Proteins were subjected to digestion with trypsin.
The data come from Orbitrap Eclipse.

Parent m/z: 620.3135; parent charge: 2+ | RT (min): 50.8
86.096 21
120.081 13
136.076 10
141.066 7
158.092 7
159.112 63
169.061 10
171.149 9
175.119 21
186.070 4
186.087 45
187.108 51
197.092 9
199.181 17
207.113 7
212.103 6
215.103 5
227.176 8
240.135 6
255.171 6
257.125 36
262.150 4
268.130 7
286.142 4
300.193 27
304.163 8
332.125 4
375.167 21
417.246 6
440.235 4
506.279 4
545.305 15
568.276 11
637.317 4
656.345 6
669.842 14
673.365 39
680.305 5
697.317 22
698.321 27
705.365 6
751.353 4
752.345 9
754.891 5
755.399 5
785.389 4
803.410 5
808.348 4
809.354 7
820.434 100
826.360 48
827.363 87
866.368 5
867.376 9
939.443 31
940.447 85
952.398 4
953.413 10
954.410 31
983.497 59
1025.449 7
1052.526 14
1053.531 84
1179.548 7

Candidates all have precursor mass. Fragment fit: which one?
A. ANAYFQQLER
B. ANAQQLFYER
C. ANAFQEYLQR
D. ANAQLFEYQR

A
Matched b and y ion counts: 9 for A, 5 for B, 4 for C and 4 for D.

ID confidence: 0.90
Fragment annotation:
mz,ion
86.096,immonium L/I
120.081,immonium F
136.076,immonium Y
158.092,a2
169.061,b2-NH3
175.119,y1
186.087,b2
257.125,b3
304.163,y2
417.246,y3
545.305,y4
673.365,y5
803.410,y6-NH3
820.434,y6
983.497,y7
Another precursor seems to contribute: SVLLEEETYR, 2+, precursor 619.82. Ions: b2 187.108, b3 300.193, y4 568.276, y5 697.317, y6 826.360, y7 939.443, y8 1052.526